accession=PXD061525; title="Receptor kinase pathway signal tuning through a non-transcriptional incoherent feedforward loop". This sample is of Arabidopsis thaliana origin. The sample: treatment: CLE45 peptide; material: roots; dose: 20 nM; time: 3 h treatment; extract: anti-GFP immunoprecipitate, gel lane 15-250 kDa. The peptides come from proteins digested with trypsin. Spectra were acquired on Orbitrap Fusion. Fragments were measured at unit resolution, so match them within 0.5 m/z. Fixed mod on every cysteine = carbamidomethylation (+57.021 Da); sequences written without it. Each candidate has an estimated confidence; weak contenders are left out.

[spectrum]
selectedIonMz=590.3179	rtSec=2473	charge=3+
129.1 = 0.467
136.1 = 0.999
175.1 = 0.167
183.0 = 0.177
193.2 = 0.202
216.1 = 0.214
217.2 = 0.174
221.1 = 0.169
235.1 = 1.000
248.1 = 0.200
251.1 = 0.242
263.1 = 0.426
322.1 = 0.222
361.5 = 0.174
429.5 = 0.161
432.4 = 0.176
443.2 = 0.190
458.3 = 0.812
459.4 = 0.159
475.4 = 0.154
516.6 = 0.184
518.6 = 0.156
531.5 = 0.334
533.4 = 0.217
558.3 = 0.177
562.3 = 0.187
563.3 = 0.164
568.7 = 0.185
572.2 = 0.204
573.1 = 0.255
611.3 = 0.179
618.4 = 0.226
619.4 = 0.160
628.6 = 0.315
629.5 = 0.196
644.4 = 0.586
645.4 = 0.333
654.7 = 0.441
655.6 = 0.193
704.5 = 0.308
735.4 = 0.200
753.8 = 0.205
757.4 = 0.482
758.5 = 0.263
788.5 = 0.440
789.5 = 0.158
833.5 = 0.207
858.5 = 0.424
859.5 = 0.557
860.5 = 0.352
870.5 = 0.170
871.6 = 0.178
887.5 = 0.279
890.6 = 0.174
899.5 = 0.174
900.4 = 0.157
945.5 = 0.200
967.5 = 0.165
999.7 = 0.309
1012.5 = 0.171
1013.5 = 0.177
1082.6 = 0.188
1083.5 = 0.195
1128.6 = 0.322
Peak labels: a2 = 235.1 | immonium Y = 136.1 | y4 = 458.3 | y6 = 644.4 | y7 = 757.4 | y1-H2O = 129.1 | b2 = 263.1 | y10 = 1128.6 | y9 = 999.7 | y7 M+1 = 758.5 | y13(2+) = 753.8 | y2 = 248.1 | b7 = 899.5 | b8 = 1012.5 | y8 = 870.5 | y4 M+1 = 459.4
What it could be: {"YVYSKEEILGEPLTK": 0.99}
Modifications: none
Calculated mass: 1767.9295 Da
Mass error: +1.4 ppm
Matched intensity: 38%
Cleavages seen: 8 of 14
Stretches of unproven order: Y1-V2, Y3-K5, G10-E11, P12-L13, T14-K15